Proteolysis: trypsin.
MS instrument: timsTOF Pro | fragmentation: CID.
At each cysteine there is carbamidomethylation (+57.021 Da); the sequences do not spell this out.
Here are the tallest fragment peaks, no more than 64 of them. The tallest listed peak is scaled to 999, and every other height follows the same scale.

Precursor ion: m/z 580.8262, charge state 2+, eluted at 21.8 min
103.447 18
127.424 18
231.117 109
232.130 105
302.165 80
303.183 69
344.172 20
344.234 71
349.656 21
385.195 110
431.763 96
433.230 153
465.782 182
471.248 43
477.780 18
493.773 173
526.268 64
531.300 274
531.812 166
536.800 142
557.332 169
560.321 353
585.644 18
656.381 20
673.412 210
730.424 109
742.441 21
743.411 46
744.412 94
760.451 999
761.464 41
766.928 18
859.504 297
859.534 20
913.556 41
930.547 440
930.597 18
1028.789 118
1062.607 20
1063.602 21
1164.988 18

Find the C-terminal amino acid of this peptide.
R, that is, arginine.

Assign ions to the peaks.
y2 +QR at 303.18 | y4 +KE at 560.32 | y5 +L at 673.41 | y6 +S at 760.45 | y7 +V at 859.50 | y8 +A at 930.55 | y8++ at 465.78 | y9++ +M at 531.30 | b2 +VM at 231.12 | b9++ at 493.77 | y5-NH3 at 656.38 | y6-H2O at 742.44 | y6-NH3 at 743.41

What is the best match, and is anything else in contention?
VMAVSLKEQR
Certainty: 99%

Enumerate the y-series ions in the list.
y2, y4, y5, y6, y7, y8 and y9.